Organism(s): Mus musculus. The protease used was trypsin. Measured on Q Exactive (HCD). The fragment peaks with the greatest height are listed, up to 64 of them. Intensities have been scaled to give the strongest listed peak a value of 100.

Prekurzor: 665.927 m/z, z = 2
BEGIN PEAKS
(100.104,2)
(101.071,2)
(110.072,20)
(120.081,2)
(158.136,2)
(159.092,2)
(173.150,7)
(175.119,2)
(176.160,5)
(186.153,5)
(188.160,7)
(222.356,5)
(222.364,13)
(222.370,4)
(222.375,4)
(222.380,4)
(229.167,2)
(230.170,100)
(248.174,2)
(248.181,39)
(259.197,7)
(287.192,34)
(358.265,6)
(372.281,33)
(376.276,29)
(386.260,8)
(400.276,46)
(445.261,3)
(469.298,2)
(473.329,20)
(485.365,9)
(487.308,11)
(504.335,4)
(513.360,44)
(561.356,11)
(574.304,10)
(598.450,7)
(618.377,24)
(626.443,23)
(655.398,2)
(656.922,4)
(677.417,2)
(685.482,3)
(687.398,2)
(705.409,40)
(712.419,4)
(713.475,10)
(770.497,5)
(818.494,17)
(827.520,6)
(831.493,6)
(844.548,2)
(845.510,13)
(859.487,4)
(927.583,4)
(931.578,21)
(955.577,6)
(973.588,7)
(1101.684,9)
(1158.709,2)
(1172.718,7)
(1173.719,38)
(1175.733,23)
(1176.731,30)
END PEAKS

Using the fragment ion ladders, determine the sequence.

At charge 2+, a precursor m/z of 665.927 gives a neutral mass of 1329.839 Da.

From a start of water plus a proton (19.018), the y ions read from the C-terminal end:
y1 376.276: +357.258 = K(+229.16)
y2 504.335: +128.059 = Q
y3 561.356: +57.021 = G
y4 618.377: +57.021 = G
y5 705.409: +87.032 = S
y6 818.494: +113.085 = L/I
y7 931.578: +113.084 = L/I
Gap between the last y ion and the whole peptide (MH+): 399.27 = maybe A + V, or G + L/I, after taking off the terminal +229.16; order not shown

b ions: N-terminus first, starting mass one proton (1.007):
b1 287.192: +286.185 = G with the terminal +229.16
b2 400.276: +113.084 = L/I
b3 513.360: +113.084 = L/I
b4 626.443: +113.083 = L/I
b5 713.475: +87.032 = S
b6 770.497: +57.022 = G
b7 827.520: +57.023 = G
b8 955.577: +128.057 = Q
The whole peptide (MH+ - H2O) lies 357.26 above the last b ion, matching K(+229.16)

[+229.1629]-GILLSGGQK[+229.1629] matches; calculated mass 1329.839 Da. The steps do not tell L from I, so the letters chosen there are not shown by the ladders.

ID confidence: 99%
Explained peaks:
230.170	intact tag
400.276	b2
513.360	b3
705.409	y5
287.192	b1
372.281	a2
376.276	y1
618.377	y4
626.443	b4
931.578	y7
818.494	y6
487.308	y2-NH3
561.356	y3
713.475	b5
485.365	a3
598.450	a4
259.197	a1
358.265	y1-H2O
955.577	b8
827.520	b7
770.497	b6
504.335	y2
927.583	a8
656.922	parent-H2O++
685.482	a5
687.398	y5-H2O
101.071	Imm-Q